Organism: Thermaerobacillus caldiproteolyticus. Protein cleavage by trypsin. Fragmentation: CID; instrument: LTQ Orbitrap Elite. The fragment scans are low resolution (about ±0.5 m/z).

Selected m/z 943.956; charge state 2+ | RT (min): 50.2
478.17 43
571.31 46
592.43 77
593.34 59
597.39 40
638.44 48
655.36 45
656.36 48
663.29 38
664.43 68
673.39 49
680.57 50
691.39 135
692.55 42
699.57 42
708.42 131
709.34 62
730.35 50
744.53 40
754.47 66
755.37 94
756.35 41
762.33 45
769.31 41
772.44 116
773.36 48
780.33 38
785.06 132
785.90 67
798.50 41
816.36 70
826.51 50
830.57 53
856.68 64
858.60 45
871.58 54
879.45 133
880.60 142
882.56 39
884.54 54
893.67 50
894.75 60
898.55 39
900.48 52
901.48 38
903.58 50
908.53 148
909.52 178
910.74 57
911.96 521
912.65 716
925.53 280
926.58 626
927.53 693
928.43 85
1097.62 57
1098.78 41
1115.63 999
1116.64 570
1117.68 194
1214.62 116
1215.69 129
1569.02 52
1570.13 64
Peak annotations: 478.17 = y4, 655.36 = b7-18, 656.36 = b7-17, 673.39 = b7, 744.53 = a8, 754.47 = b8-18, 755.37 = b8-17, 756.35 = b8-17+i, 772.44 = b8, 773.36 = b8+i, 785.06 = y15(2+), 858.60 = y16(2+), 903.58 = y8-18, 1097.62 = y10-18, 1098.78 = y10-18+i, 1115.63 = y10, 1116.64 = y10+i, 1214.62 = y11, 1569.02 = y15, 1570.13 = y15+i
Peptide call: GNM(+15.99)PSGLVPPEKADEMAK
Est. probability: 90%
Modified residues: oxidation on M3; Theoretical neutral mass: 1885.8914 Da; Intensity explained: 32%; Backbone bonds with an ion: 5 of 17; Protein's organism: Thermaerobacillus caldiproteolyticus